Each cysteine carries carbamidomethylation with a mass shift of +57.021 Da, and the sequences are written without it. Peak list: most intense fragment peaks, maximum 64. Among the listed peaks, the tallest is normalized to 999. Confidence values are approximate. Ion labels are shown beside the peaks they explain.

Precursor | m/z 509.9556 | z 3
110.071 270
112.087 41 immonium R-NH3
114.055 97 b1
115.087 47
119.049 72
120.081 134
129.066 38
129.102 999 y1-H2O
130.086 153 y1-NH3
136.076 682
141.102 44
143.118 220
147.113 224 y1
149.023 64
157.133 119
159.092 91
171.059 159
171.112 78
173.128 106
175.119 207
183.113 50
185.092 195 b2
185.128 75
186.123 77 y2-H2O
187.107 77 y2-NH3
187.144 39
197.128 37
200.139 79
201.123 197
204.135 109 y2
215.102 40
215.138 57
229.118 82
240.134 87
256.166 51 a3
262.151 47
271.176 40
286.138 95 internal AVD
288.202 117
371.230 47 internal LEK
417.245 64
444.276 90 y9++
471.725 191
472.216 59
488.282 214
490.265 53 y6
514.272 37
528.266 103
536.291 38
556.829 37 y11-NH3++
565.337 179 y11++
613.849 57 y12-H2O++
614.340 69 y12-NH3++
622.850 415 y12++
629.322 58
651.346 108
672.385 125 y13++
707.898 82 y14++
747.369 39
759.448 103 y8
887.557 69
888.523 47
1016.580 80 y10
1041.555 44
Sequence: (+42.01)-AAVDLEKLRASGAGK (0.99)
Modifications: acetylation on the N-terminus
Theoretical neutral mass: 1526.8417 Da
Explained intensity: 44%
Cleavages seen: 10 of 14
Protein match: ATP-dependent 6-phosphofructokinase, liver type (PFKL, P17858)
Taxon: Homo sapiens
Neutral mass: 1526.845 Da

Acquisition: Sample: Homo sapiens. Conditions of this sample: clinical group: rheumatoid arthritis; material: CD14+ monocytes; method: LC-MS/MS Q Exactive. Proteolytic enzyme: trypsin. For these spectra the fragmentation method was HCD.